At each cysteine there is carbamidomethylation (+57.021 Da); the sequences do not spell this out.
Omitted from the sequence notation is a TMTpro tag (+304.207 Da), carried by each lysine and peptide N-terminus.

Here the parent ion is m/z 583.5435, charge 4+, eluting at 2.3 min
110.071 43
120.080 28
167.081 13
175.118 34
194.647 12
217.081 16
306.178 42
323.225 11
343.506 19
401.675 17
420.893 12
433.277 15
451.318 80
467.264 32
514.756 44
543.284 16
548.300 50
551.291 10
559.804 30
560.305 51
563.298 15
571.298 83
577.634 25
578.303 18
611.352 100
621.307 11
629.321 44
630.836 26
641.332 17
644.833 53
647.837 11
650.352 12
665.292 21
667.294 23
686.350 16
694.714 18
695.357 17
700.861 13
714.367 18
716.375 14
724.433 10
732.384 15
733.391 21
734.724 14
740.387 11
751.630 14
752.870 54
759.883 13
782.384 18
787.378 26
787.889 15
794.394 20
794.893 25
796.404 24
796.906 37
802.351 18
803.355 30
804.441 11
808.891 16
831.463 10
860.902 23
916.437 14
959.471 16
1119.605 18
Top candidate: EHGRN[+0.9840]ELFTDSECK
Confidence in the match: 80%
Other contenders: another sequence or form, 20%
Measured neutral mass: 2330.145 Da
Fragment ions: 110.071 = Imm-H | 120.080 = Imm-F | 217.081 = int. TD | 306.178 = y2(2+) | 343.506 = b6(3+) | 451.318 = y1 | 514.756 = b6(2+) | 571.298 = b7(2+) | 611.352 = y2 | 644.833 = b8(2+) | 686.350 = b9-H2O(2+) | 695.357 = b9(2+) | 740.387 = y3 | 752.870 = b10(2+) | 787.378 = b11-H2O(2+) | 860.902 = b12(2+)

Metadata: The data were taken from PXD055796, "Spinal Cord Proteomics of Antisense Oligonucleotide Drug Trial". The sample was obtained from Homo sapiens. Experimental condition: run type: fraction series; material: spinal cord tissue; extract: high-pH reversed-phase peptide fraction; fraction: 43. The protease here was trypsin. Fragment spectra were generated by HCD and measured on Orbitrap Astral.